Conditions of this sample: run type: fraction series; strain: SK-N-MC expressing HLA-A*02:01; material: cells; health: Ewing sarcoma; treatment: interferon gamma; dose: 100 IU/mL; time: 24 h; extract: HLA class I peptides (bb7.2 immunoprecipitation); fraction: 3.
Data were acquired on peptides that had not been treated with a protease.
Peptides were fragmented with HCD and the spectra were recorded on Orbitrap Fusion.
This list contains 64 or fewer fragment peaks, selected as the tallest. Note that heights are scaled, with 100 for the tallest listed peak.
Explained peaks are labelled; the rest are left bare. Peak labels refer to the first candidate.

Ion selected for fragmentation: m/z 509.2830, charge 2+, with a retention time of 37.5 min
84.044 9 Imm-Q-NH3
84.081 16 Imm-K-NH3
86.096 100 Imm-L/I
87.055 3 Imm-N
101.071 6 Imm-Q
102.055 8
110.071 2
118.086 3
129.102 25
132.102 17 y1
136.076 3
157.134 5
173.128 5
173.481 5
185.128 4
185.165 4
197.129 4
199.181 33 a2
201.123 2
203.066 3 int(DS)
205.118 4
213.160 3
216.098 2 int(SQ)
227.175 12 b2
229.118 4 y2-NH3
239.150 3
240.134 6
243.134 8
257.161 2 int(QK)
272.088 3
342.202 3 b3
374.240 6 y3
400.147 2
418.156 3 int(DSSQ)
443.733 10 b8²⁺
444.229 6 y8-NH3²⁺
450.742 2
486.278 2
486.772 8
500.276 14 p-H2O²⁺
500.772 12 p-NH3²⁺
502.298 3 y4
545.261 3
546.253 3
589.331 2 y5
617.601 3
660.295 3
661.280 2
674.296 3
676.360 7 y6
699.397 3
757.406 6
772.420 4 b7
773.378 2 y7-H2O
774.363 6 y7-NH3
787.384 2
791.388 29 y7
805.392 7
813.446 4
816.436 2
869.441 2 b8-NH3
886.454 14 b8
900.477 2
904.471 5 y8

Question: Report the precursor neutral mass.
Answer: 1016.551 Da, calculated as (m/z − 1.00728) × 2.

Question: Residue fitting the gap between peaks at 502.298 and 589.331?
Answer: A gap of 87.033 fits serine (S), residue mass 87.032.

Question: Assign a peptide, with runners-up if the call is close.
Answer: LLDSSQKNL
Confidence: near certain, 99%

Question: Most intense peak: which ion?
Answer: Peak at m/z 86.096, assigned Imm-L/I: the immonium ion of leucine or isoleucine.